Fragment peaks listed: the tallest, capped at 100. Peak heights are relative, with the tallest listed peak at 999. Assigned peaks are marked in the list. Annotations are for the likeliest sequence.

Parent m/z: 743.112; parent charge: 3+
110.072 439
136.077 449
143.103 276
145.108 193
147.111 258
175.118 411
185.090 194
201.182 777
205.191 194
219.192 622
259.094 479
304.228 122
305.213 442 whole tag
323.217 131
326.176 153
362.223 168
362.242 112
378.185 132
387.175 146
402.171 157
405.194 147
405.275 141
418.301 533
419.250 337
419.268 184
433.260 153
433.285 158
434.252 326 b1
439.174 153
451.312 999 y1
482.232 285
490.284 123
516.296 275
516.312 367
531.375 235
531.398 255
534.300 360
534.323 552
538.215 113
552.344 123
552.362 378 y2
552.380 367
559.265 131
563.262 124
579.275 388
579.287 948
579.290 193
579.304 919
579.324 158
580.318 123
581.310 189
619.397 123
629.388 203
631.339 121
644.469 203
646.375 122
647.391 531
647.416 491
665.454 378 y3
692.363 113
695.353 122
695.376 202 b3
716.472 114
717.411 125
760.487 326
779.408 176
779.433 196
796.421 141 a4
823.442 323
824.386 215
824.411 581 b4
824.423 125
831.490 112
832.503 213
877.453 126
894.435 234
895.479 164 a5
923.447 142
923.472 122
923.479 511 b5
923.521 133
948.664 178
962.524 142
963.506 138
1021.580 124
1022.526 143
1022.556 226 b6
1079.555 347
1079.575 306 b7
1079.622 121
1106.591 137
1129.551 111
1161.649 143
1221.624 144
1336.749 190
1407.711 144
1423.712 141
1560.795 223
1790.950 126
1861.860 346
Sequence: (itraq8)-EFNEVVGVTGLILTK(itraq8) [very strong, 99%]
PTMs: an iTRAQ 8-plex tag on the N-terminus and an iTRAQ 8-plex tag on K15 | Chemical formula: C88[13C]14H171N23[15N]2O29 | Theoretical neutral mass: 2226.3085 Da | Backbone bonds with an ion: 9 of 14 | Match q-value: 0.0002 | Order not shown by the fragments: F2-N3, V8-I12

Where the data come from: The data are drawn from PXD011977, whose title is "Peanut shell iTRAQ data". The sample under study is from Arachis hypogaea. Sample details: run type: fraction series; material: shell; extract: high-pH reversed-phase peptide fraction; itraq channels: mixed treatment conditions. The digesting enzyme was trypsin. Acquisition instrument: TripleTOF 5600.